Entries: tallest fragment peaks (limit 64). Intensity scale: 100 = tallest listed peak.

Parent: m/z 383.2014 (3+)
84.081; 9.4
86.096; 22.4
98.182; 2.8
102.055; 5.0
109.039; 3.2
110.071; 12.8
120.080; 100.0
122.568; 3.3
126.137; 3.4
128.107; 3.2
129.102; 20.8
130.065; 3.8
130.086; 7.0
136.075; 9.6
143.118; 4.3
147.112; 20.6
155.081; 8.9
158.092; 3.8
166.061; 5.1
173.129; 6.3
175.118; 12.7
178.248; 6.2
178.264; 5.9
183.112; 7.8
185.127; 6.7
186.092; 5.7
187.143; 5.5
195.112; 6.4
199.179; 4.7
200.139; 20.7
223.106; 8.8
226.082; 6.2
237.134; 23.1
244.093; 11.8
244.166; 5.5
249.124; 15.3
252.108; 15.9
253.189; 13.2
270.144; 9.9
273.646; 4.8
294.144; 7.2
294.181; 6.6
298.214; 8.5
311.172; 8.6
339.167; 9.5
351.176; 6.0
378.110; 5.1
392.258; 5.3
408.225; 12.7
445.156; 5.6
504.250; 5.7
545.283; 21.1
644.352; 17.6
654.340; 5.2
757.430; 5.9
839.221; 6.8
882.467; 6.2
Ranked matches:
  FENIVHNFK (99%)
Modified residues: none; Matched intensity: 58%; Bond coverage: 6 of 8; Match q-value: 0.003
Annotated peaks: 84.081 is immonium K-NH3; 86.096 is immonium L/I; 102.055 is immonium E; 110.071 is immonium H; 120.080 is immonium F; 129.102 is y1-H2O; 130.086 is y1-NH3; 147.112 is y1; 226.082 is int(EN-H2O); 237.134 is int(VH); 244.093 is int(EN); 249.124 is a2; 252.108 is int(HN); 294.181 is y2; 351.176 is int(VHN); 408.225 is y3; 504.250 is b4; 545.283 is y4; 644.352 is y5; 757.430 is y6

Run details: Sample details: organism: Saccharomyces cerevisiae. Enzyme used for proteolysis: trypsin. Fragmentation was done with HCD.